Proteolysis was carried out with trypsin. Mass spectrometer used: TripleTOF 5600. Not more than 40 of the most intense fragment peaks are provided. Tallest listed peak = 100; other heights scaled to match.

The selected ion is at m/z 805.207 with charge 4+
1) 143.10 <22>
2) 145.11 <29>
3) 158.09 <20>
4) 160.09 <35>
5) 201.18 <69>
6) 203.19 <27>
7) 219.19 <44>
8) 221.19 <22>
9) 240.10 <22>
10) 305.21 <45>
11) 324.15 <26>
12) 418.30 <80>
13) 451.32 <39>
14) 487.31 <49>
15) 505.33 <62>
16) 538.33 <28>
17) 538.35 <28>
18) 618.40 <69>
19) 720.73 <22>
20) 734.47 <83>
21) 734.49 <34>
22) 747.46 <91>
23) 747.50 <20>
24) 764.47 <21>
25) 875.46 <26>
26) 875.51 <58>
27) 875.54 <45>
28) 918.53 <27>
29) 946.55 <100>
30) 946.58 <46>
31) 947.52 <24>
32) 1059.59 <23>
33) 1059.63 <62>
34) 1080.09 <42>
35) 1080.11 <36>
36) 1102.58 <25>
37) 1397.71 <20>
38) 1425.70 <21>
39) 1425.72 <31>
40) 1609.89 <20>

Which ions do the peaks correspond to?
305.21	whole tag
418.30	b1
451.32	y1
487.31	b2-H2O
505.33	b2
538.35	y2
618.40	b3
734.47	y4
747.46	b4
875.51	b5
918.53	y11^2
946.55	b6
1059.63	b7
1080.09	y14^2

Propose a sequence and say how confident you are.
(itraq8)-LSLEQALPPEPK(itraq8)EENAEPVSK(itraq8)
Est. probability: 0.99

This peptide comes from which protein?
FAS-associated factor 1 (Faf1, P54731), residues 554 to 574.

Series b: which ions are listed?
b1, b2, b3, b4, b5, b6 and b7.

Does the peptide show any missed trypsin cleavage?
missed=1; after K12.

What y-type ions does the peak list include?
y1, y2, y4, y11 and y14.